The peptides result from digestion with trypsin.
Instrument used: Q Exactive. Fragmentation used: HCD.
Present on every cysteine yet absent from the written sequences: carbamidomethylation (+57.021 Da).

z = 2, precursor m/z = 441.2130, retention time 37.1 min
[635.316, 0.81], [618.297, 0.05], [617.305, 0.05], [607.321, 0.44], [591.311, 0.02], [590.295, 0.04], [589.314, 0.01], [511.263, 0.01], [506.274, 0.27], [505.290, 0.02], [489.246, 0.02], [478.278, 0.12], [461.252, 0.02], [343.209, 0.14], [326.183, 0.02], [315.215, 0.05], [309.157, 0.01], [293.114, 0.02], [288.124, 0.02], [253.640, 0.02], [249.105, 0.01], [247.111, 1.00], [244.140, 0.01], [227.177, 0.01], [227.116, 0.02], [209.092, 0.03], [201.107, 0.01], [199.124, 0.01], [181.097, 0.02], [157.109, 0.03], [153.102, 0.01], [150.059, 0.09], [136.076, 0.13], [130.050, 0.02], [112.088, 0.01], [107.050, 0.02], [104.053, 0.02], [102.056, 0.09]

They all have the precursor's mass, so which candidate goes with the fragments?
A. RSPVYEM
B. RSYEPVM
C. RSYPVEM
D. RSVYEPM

Select D (RSVYEPM). The number of matched b and y ions is 2 for A, 2 for B, 2 for C and 7 for D.

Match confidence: 98%
Annotated peaks: 102.056 = imm. E, 104.053 = imm. M, 112.088 = imm. R-17, 136.076 = imm. Y, 150.059 = y1, 227.116 = b2-17, 244.140 = b2, 247.111 = y2, 253.640 = b4^2, 293.114 = internal YE, 309.157 = b5-18^2, 315.215 = a3, 326.183 = b3-17, 343.209 = b3, 478.278 = a4, 489.246 = b4-17, 506.274 = b4, 607.321 = a5, 617.305 = b5-18, 635.316 = b5